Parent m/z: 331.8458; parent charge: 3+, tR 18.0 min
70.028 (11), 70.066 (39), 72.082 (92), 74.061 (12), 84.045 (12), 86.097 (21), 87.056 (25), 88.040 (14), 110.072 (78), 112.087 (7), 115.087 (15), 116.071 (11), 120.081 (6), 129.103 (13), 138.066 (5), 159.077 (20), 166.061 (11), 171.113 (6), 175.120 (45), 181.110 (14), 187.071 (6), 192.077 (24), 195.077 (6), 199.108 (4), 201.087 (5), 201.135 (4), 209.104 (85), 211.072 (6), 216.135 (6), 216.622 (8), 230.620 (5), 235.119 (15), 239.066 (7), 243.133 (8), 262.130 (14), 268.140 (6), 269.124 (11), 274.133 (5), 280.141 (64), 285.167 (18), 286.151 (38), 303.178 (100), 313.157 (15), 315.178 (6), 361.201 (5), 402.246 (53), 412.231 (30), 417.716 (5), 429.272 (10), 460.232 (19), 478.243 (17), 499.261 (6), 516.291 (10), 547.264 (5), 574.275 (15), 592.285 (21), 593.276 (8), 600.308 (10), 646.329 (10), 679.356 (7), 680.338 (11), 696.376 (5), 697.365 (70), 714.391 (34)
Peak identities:
175.12 → y1
303.18 → y2
402.25 → y3
516.29 → y4
714.39 → y6
280.14 → b3
478.24 → b5
592.29 → b6
285.17 → y2-18
286.15 → y2-17
499.26 → y4-17
600.31 → y5-17
696.38 → y6-18
697.37 → y6-17
417.72 → y7-17^2
262.13 → b3-18
460.23 → b5-18
230.62 → b5-18^2
574.28 → b6-18
115.09 → a2
171.11 → internal-PT-28
181.11 → internal-AH-28
199.11 → internal-PT
209.10 → internal-AH
235.12 → internal-HP
70.07 → immonium P
72.08 → immonium V
74.06 → immonium T
84.05 → immonium Q-17
87.06 → immonium N
110.07 → immonium H
112.09 → immonium R-17
Rank 1: AAHPTNVQR
Posterior probability: 95%
Could also be: none in contention
Mods: none
Theoretical neutral mass: 992.5152 Da
Precursor mass error: +0.4 ppm
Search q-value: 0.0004
Protein: Catenin beta-1 (CTNNB1, P35222)
Position in protein: 116-124
Observed mass: 992.516 Da
Stretches of unproven order: A1-H3, P4-T5

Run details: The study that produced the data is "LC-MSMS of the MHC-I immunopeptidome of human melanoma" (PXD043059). The sample was taken from Homo sapiens. Recorded for this sample: extract: MHC class I immunoprecipitated peptides. Peptides analyzed as is, no protease digest. Measured on orbitrap.